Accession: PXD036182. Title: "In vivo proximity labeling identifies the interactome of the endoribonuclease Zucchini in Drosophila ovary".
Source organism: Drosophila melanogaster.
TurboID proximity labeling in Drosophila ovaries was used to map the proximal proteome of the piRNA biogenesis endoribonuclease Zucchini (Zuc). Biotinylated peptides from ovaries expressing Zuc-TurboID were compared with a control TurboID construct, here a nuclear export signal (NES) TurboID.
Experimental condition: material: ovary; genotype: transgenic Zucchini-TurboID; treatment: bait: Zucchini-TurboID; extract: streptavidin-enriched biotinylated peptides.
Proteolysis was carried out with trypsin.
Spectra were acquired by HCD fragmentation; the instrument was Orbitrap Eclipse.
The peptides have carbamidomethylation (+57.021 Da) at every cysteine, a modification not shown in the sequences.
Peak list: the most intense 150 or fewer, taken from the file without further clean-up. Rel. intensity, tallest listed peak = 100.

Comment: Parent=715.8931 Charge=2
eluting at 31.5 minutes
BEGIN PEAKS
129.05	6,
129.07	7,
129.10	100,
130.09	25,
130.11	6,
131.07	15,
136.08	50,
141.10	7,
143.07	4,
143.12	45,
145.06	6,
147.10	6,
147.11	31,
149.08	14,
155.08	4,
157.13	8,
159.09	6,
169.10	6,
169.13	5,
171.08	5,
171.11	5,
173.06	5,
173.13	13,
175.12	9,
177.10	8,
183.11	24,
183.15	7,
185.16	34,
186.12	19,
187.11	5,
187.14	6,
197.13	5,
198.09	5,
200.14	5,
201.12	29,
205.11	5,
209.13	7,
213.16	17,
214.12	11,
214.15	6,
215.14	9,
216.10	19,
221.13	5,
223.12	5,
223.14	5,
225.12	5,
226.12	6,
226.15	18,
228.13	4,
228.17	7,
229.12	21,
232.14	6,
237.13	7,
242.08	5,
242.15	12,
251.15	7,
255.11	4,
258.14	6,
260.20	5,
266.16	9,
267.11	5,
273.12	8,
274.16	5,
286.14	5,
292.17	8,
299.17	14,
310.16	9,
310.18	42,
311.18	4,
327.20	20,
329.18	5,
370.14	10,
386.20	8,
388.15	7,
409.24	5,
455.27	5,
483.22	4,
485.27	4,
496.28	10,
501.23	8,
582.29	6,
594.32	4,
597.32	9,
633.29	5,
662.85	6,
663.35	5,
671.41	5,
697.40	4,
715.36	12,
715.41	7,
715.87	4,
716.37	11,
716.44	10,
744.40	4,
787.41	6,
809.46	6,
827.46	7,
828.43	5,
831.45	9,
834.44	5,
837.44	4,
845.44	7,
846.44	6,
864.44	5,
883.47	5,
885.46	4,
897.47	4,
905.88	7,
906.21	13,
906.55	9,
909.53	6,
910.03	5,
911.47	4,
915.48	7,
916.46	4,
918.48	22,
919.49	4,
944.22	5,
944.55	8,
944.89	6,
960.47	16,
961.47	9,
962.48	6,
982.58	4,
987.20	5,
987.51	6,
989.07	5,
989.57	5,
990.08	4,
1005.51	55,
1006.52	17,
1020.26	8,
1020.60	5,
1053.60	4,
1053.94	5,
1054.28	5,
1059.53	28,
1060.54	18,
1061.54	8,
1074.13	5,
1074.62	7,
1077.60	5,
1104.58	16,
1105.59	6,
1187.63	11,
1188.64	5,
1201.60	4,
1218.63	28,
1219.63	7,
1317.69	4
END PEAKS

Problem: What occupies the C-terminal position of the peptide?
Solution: R, that is, arginine.

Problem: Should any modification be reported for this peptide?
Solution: The answer is no.

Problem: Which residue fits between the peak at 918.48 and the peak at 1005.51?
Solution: Spacing 87.03 -> serine (S), residue mass 87.03.

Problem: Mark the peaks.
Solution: 175.12 = y1 +R, 232.14 = y2 +G, 671.41 = y6, 831.45 = y7 +C, 918.48 = y8 +S, 1005.51 = y9 +S, 1104.58 = y10 +V, 1218.63 = y11 +N, 1317.69 = y12 +V, 213.16 = b2 +IV, 327.20 = b3 +N, 1201.60 = y11-NH3, 310.18 = b3-NH3, 409.24 = b4-NH3, 496.28 = b5-NH3, 185.16 = a2, 311.18 = b3-NH3 iso1, 919.49 = y8 iso1, 1006.52 = y9 iso1, 1105.59 = y10 iso1, 1219.63 = y11 iso1

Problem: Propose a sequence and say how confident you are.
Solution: IVNVSSCVNLIGR [almost certain]
Probably co-isolated: LDGSQLVKVHLDKNQQTTIEHKVDTFTSVYK (5+, m/z 715.18): 147.11 = y1, 229.12 = b2, 286.14 = b3, 501.23 = b5, 597.32 = y5, 845.44 = y7, 960.47 = y8, 1059.53 = y9, 1077.60 = b10, 1187.63 = y10